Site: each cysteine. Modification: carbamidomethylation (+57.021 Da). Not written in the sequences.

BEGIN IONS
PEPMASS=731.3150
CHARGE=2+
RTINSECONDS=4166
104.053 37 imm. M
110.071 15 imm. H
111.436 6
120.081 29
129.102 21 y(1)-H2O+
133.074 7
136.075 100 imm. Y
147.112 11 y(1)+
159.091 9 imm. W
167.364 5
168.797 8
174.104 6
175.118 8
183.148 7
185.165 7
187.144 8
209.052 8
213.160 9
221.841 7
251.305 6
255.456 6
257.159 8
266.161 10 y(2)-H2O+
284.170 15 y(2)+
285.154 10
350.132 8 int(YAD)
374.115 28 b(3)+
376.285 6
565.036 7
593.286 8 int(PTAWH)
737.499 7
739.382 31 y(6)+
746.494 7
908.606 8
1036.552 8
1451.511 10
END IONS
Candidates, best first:
  [-17.0265]-QMMYADPTAWHK: very likely
Mods: cyclisation to pyroglutamate on the N-terminus | Chemical formula: C66H92N16O18S2 | Calculated monoisotopic mass: 1460.6217 Da | Error: -4.3 ppm | Backbone bonds with an ion: 4 of 11 | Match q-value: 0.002 | Residues whose order the peaks leave open: Q1-M3, Y4-D6, P7-W10

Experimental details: Species of origin: Nitrospira moscoviensis. The sample: run type: fraction series; strain: M-1; genome: NZ_CP011801.1; material: cells; medium: NOB mineral salts medium with nitrite; setting: membrane bioreactor, steady state; extract: soluble protein fraction, high pH reversed-phase fractionated; fraction: high pH fraction 8. The proteins were cleaved with trypsin. Data acquired on Q Exactive.